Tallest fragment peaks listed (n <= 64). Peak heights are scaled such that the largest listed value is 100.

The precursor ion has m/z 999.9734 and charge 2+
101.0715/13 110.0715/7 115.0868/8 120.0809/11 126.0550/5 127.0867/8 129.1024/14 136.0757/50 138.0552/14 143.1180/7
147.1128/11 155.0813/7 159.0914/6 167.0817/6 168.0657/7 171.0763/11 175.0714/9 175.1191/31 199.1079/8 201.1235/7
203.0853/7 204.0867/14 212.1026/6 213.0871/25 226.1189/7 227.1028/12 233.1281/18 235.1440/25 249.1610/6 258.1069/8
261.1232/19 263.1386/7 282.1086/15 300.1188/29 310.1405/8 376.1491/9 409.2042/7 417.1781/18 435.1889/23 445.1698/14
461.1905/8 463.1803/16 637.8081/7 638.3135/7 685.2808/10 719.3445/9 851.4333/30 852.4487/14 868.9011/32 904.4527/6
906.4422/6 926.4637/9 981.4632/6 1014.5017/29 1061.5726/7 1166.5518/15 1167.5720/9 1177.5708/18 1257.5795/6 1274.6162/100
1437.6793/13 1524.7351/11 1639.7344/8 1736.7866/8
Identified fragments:
  101.0715 imm(Q)
  136.0757 imm(Y)
  175.1191 y_1
  213.0871 PN[Deamidated] internal
  233.1281 YP-CO internal
  235.1440 a_2
  261.1232 YP internal
  263.1386 b_2
  282.1086 PN[Deamidated]S-H2O internal
  300.1188 PN[Deamidated]S internal
  463.1803 PN[Deamidated]SY internal
  637.8081 y_10++
  638.3135 y_10++ M+1
  719.3445 y_11++
  851.4333 y_7
  868.9011 y_14++
  1014.5017 y_8
  1177.5708 y_9
  1257.5795 y_10-NH3
  1274.6162 y_10
  1437.6793 y_11
  1639.7344 y_13
  1736.7866 y_14
Interpretation: YVPN[Deamidated]SYPYYGTNLYQR [0.99]
Formula: C94H127N21O28
Precursor error: +8.2 ppm
Stretches of unproven order: Y1-V2, N4-S5, G10-Q15

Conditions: This one is from Homo sapiens. Sample conditions: material: breast tumour tissue (FFPE) spiked with super-SILAC mix. Ions fragmented via HCD.